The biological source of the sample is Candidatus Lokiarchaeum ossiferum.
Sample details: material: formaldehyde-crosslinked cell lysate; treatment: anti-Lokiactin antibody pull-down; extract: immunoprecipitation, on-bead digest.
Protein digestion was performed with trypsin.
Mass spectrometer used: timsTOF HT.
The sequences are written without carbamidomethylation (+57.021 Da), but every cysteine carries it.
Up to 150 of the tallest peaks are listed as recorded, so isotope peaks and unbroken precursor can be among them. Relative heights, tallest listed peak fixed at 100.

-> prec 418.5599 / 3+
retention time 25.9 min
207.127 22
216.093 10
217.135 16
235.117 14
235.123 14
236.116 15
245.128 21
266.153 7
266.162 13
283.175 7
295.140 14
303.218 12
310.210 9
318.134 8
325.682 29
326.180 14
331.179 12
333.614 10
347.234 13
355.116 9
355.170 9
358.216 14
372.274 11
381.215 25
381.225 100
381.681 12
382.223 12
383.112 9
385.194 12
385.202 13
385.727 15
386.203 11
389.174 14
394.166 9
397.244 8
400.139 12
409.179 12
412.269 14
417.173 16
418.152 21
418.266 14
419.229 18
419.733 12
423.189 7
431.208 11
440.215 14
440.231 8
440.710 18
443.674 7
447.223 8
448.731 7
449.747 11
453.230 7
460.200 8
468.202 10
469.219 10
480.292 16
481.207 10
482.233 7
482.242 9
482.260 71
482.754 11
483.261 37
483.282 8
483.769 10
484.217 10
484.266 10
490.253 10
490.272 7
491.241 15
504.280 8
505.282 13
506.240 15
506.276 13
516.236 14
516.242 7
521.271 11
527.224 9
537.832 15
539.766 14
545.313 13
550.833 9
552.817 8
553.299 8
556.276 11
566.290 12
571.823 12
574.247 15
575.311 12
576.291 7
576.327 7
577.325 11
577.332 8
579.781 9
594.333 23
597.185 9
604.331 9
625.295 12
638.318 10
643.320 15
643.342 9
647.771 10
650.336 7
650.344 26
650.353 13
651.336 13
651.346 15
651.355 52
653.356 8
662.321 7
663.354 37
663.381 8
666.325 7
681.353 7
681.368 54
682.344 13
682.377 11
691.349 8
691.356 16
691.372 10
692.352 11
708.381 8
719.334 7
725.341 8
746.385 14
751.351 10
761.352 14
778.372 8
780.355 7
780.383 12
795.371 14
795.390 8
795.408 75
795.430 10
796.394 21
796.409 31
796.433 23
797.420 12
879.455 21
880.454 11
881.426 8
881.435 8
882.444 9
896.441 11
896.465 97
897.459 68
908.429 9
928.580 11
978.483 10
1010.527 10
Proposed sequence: MIITNSNVPHK
How sure: firm
Other candidates: none close
Chemical formula: C54H92N16O16S; Theoretical neutral mass: 1252.6598 Da; Mass error: -1.5 ppm; Intensity explained: 27%; Taxon: Candidatus Lokiarchaeum; Order not shown by the fragments: M1-I2, P9-K11
Interpreted peaks:
a2: 217.135
b2: 245.128
y2-18: 266.162
b3: 358.216
y3: 381.225
int(TNSN): 417.173
y8-17^2: 440.215
y8^2: 448.731
y4: 480.292
y9^2: 505.282
y10-18^2: 552.817
y10-17^2: 553.299
b5-17: 556.276
y5: 594.333
b6-17: 643.320
y6-18: 663.354
y6: 681.368
y6 M+1: 682.377
y7-17: 778.372
y7: 795.408
y7 M+1: 796.409
y8: 896.465